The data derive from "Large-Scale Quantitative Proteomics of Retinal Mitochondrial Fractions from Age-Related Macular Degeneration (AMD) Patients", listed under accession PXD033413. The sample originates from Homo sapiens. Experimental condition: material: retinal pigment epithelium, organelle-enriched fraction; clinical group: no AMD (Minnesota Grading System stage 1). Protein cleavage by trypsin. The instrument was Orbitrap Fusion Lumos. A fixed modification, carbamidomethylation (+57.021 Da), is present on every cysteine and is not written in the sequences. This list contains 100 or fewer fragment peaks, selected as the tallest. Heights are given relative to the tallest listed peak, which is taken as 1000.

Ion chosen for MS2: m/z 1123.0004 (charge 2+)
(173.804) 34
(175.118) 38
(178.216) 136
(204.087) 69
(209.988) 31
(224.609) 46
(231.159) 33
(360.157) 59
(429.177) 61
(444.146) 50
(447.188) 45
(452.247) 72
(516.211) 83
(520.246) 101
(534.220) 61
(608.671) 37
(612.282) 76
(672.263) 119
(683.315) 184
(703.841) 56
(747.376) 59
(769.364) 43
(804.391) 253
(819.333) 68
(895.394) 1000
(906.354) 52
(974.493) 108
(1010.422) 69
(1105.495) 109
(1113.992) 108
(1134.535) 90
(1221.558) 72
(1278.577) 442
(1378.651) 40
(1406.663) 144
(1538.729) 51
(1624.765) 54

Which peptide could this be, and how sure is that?
(pyro)-QFTSSSSMKGSCGIGGGIGGGSSR, probability 0.99

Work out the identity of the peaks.
mz,ion
175.118,y1
520.246,y6
747.376,y9
804.391,y10
974.493,y12
1134.535,y13
1221.558,y14
1278.577,y15
1406.663,y16
703.841,y16++
769.364,y17++
1624.765,y18
360.157,b3
447.188,b4
534.220,b5
429.177,b4-H2O
516.211,b5-H2O
1113.992,parent-H2O++

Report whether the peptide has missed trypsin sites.
1, namely after K9.

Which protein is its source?
Keratin, type I cytoskeletal 14 (KRT14, P02533), residues 7 to 30; number of other genes with the same peptide: 1.

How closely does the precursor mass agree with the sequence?
From the calculated m/z, 1123.0022, an error of -1.6 ppm follows.

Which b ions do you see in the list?
b3, b4 and b5.